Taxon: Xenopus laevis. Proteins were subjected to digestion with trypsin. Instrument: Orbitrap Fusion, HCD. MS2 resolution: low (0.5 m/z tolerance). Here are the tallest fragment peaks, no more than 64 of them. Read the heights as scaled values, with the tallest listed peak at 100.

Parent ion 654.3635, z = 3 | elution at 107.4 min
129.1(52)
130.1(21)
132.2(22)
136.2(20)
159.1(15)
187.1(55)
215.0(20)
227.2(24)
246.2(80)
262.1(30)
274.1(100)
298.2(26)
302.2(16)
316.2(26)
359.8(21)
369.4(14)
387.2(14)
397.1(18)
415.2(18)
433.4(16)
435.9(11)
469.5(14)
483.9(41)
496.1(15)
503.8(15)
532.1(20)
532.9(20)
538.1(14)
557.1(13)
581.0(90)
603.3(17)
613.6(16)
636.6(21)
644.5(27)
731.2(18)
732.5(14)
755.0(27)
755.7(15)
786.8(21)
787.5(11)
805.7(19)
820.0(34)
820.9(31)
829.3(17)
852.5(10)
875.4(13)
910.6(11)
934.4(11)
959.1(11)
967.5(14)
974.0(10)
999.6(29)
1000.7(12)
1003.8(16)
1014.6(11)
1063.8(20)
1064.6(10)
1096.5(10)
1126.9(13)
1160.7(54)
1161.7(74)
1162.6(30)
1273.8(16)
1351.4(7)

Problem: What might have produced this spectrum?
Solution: SWVDSILPPHILEVIDK
Conf.: very high

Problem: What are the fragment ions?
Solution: 129.1 [y1-H2O], 159.1 [immonium W], 187.1 [b3++], 246.2 [a2], 262.1 [y2], 274.1 [b2], 302.2 [y5++], 483.9 [y8++], 581.0 [y10++], 603.3 [y5], 829.3 [y7], 1063.8 [y9], 1064.6 [y9 iso1], 1160.7 [y10], 1273.8 [y11]

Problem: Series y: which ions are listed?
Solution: y2, y5, y7, y8, y9, y10 and y11.

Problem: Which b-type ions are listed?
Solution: b2 and b3.

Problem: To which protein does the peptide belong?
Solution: Probable ATP-dependent RNA helicase DDX23 (ddx23.L, A0A1L8HHN6), residues 376 to 392; it is shared, with other genes numbering 1.